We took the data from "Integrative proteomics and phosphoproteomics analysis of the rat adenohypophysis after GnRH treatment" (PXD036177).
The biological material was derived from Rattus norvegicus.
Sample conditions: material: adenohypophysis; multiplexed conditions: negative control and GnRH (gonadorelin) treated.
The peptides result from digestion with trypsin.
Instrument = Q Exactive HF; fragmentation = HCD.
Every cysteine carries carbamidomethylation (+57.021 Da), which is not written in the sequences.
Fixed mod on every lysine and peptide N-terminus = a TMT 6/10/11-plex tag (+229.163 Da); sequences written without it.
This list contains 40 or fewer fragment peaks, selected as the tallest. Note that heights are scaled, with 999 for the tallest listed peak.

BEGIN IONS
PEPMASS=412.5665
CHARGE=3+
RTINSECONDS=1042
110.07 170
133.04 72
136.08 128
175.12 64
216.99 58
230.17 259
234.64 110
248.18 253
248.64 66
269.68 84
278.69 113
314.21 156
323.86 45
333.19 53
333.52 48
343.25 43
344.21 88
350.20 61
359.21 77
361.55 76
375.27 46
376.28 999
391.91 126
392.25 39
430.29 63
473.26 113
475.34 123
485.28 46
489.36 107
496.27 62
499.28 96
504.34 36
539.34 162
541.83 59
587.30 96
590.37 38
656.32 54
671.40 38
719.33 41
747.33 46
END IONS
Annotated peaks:
* 376.28 = y1+ +K
* 489.36 = y2+ +I
* 344.21 = b2+ +GG
* 473.26 = b3+ +E
* 587.30 = b4+ +N
* 747.33 = b5+ +C
* 719.33 = a5+
* 133.04 = C(cam) immonium
* 230.17 = intact tag
Best match: GGENCIK (99%)
Mods: only the fixed ones
Calculated monoisotopic mass: 1234.6746 Da
Mass error: +2.5 ppm
Cleavages seen: 5 of 6